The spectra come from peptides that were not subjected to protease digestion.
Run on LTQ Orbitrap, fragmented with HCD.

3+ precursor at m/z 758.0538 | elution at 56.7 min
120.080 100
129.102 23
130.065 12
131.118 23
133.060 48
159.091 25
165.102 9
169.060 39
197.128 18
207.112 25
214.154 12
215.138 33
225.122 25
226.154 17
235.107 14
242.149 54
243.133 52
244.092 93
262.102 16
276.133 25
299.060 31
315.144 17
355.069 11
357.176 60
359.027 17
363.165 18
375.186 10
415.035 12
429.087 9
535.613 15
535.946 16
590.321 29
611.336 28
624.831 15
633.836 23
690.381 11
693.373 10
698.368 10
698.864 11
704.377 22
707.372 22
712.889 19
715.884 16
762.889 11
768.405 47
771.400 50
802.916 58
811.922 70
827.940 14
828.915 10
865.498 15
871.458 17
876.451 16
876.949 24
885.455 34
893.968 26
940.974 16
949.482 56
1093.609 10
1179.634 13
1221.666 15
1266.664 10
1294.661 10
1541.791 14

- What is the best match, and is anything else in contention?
  - IQDPKGNRIAQWQSFQLEGG | 0.99

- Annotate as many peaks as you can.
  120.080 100 imm(F)
129.102 23 unknown
130.065 12 unknown
131.118 23 unknown
133.060 48 y2
159.091 25 imm(W)
165.102 9 unknown
169.060 39 unknown
197.128 18 unknown
207.112 25 int SF-CO
214.154 12 a2
215.138 33 int LE-CO
225.122 25 b2-NH3
226.154 17 int PK
235.107 14 int SF
242.149 54 b2
243.133 52 int LE
244.092 93 y3-H2O
262.102 16 y3
276.133 25 int FQ
299.060 31 unknown
315.144 17 int QW
355.069 11 unknown
357.176 60 b3
359.027 17 unknown
363.165 18 int QSF
375.186 10 y4
415.035 12 unknown
429.087 9 unknown
535.613 15 unknown
535.946 16 unknown
590.321 29 unknown
611.336 28 b11^2
624.831 15 unknown
633.836 23 unknown
690.381 11 unknown
693.373 10 unknown
698.368 10 unknown
698.864 11 unknown
704.377 22 b12^2
707.372 22 unknown
712.889 19 unknown
715.884 16 unknown
762.889 11 unknown
768.405 47 b13^2
771.400 50 unknown
802.916 58 b14-H2O^2
811.922 70 b14^2
827.940 14 unknown
828.915 10 unknown
865.498 15 unknown
871.458 17 unknown
876.451 16 b15-H2O^2
876.949 24 b15-NH3^2
885.455 34 b15^2
893.968 26 unknown
940.974 16 b16-NH3^2
949.482 56 b16^2
1093.609 10 b10
1179.634 13 unknown
1221.666 15 b11
1266.664 10 unknown
1294.661 10 unknown
1541.791 14 unknown

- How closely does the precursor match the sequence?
  Calculation gives m/z 758.0538, hence an error of 0.0 ppm.